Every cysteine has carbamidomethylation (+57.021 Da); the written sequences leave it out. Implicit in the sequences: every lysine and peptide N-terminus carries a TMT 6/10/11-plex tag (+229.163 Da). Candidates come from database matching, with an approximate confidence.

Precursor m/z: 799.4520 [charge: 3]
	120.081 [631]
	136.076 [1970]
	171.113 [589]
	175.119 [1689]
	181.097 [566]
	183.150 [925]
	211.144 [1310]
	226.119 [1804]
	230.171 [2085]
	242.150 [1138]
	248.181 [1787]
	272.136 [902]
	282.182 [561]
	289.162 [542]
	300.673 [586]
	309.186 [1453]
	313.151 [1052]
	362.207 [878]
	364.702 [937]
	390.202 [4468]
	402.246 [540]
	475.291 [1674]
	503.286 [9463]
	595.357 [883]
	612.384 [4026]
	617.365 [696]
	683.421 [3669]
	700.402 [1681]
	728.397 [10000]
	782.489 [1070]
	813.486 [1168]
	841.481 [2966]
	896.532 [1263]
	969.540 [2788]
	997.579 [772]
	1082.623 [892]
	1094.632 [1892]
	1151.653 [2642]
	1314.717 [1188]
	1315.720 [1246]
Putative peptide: CLPQIQLYGPTNVAPIINR, 0.99
Mods: only the fixed ones
Calculated monoisotopic mass: 2395.3249 Da
Mass error: +3.9 ppm
Protein's organism: Mus musculus
Measured neutral mass: 2395.334 Da
Peaks accounted for: 728.397 b4, 503.286 b2, 390.202 b1, 612.384 y5, 683.421 y6, 841.481 b5, 969.540 b6, 1151.653 y11, 230.171 tag ion, 136.076 Imm-Y, 1094.632 y10, 226.119 int PQ, 175.119 y1, 700.402 a4, 475.291 a2, 211.144 int LP, 896.532 y8, 1315.720 y12 isotope, 1314.717 y12, 813.486 a5, 242.150 int QI, 782.489 y7, 313.151 int PTN, 183.150 int LP-CO, 272.136 y2-NH3, 1082.623 b7, 595.357 y5-NH3, 362.207 a1, 997.579 y9, 171.113 int VA, 282.182 int API, 289.162 y2, 402.246 y3

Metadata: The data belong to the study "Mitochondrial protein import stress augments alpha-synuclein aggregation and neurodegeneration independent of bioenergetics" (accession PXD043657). Sample from Mus musculus. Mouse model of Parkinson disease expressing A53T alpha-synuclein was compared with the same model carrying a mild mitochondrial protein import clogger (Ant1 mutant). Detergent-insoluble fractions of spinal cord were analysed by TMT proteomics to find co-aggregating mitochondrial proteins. Recorded for this sample: material: spinal cord, Triton X-100 insoluble fraction; extract: 0.5% Triton X-100 insoluble fraction. The digest was prepared with trypsin. MS/MS acquired on Orbitrap Fusion Lumos.